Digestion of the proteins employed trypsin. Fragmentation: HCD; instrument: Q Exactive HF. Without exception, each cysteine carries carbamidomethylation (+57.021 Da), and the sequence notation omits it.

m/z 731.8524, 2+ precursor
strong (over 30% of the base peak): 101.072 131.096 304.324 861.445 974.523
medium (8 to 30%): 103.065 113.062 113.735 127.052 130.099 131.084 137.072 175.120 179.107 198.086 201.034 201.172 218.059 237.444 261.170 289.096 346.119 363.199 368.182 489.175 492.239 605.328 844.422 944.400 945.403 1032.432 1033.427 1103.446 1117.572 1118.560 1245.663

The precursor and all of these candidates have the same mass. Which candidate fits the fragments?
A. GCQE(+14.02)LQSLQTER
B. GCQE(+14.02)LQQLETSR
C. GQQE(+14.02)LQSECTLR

It's B: GCQE(+14.02)LQQLETSR. Tally of matched b and y ions: 8 for A, 11 for B and 1 for C.

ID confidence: 90%
Assigned peaks:
ion	m/z
y1 +R	175.12
y3 +TS	363.20
y4 +E	492.24
y5 +L	605.33
y7 +QQ	861.45
y8 +L	974.52
y9 +E(+14.02)	1117.57
y10 +Q	1245.66
b2 +GC	218.06
b3 +Q	346.12
b4 +E(+14.02)	489.18
y7-NH3	844.42
internal CQ	289.10
imm. Q	101.07